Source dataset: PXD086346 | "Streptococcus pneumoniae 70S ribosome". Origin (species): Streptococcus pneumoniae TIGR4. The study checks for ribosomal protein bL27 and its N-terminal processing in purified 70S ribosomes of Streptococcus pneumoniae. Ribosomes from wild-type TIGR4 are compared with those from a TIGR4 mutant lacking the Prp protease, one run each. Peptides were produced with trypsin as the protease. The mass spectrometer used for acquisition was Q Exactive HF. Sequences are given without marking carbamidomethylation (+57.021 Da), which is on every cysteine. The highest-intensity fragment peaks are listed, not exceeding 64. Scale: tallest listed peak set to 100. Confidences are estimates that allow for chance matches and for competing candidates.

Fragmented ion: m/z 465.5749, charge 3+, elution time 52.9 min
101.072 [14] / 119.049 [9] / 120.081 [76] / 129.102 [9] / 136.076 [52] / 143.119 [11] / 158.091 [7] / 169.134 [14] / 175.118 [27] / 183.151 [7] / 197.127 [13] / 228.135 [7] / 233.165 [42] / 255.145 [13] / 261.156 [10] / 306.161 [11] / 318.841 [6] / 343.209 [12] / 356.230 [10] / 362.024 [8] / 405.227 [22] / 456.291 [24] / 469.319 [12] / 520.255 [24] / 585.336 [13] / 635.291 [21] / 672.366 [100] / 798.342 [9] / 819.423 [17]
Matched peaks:
| m/z | ion |
|---|---|
| 101.072 | Imm-Q |
| 120.081 | b2-H2O++ |
| 136.076 | Imm-Y |
| 158.091 | y1-NH3 |
| 175.118 | y1 |
| 228.135 | int. QV |
| 306.161 | y2 |
| 356.230 | b3 |
| 405.227 | y3 |
| 469.319 | b4 |
| 520.255 | y4 |
| 635.291 | y5 |
| 798.342 | y6 |
Suggested sequence: KQVLQYDDVMR (high)
PTMs: none
Formula: C60H99N17O19S
Precursor mass error: +0.3 ppm
Matched intensity: 49%
Backbone bonds with an ion: 8 of 10
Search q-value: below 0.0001
From protein: Protein translocase subunit SecA 1 (secA1, Q97PD6)
Observed mass: 1393.703 Da
Order not shown by the fragments: K1-V3